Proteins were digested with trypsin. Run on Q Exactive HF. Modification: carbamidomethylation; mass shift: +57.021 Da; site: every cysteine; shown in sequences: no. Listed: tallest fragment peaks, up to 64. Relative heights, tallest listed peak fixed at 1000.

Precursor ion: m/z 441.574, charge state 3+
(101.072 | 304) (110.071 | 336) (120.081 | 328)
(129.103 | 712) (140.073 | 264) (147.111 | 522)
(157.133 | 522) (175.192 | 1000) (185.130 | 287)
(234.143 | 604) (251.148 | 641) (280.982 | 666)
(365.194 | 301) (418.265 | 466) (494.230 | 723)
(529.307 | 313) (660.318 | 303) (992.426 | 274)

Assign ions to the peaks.
immonium H: 110.07
y(1)-H2O: 129.10
y(1): 147.11
y(2): 234.14
b(2): 251.15
b(3): 365.19
y(4): 418.27
b(4): 494.23

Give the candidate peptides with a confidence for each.
- LHNEPSVQAISK - 99%

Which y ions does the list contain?
y1, y2 and y4.

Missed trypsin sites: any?
Count: 0.

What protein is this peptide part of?
RNA methylase family protein UPF0020, putative (SPD_0341, A0A0H2ZS09, Streptococcus pneumoniae), residues 105 to 116.